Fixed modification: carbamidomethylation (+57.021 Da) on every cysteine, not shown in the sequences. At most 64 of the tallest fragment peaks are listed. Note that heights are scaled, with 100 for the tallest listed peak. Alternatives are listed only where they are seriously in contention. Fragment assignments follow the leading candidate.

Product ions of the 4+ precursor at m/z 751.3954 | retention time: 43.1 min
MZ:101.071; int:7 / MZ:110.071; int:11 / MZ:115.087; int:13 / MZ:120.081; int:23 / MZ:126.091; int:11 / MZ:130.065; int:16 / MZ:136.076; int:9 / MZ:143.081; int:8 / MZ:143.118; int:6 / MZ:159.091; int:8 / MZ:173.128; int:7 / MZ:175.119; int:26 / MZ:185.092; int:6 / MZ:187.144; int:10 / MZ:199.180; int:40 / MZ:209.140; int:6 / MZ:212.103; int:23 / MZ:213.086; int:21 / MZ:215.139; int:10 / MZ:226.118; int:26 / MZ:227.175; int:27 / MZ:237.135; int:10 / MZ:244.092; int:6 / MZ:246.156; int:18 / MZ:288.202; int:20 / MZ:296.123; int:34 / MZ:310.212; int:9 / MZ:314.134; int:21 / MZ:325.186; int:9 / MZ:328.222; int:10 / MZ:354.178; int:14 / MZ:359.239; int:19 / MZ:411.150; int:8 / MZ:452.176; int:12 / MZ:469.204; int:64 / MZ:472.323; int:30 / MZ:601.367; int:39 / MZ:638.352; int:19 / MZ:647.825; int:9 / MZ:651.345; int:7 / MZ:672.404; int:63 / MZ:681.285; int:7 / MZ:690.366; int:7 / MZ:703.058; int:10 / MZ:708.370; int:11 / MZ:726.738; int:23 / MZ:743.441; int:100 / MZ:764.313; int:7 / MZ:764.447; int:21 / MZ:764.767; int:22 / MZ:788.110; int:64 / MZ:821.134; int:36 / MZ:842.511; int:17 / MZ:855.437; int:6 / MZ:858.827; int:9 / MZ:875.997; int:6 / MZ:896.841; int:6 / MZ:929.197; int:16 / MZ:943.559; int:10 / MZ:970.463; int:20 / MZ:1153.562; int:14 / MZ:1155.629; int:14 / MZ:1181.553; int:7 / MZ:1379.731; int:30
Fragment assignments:
743.44	y7
469.20	internal-PQQD
672.40	y6
199.18	a2
601.37	y5
296.12	internal-PDT-H2O
472.32	y4
1379.73	b11
227.18	b2
175.12	y1
314.13	internal-PDT
359.24	y3
246.16	y2
842.51	y8
354.18	internal-QPQ
1155.63	y11
110.07	immonium H
126.09	immonium K(ac)-NH3
943.56	y9
328.22	b3
310.21	b3-H2O
159.09	immonium W
681.29	internal-PQQDPD
101.07	immonium Q
690.37	b11 2+
143.12	immonium K(ac)
Plausible peptides:
- LLTLEK(+42.01)TSHWQPQQDPDTVAAEILAR | 0.99
Mods: acetylation on K6
Chemical formula: C133H212N36O43
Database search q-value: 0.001
Protein match: Epoxide hydrolase (SCO6277, Q93S12)
Location: 253-278
Residues whose order the peaks leave open: L4-Q11, P12-D15, P16-D17

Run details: Taxonomy: Streptomyces coelicolor. Experimental condition: strain: M145; material: mycelium cells; medium: TSB with 50 mM glucose; time: log phase, 2 days. The digest was prepared with trypsin. Spectra from Q Exactive HF-X, fragmentation method HCD.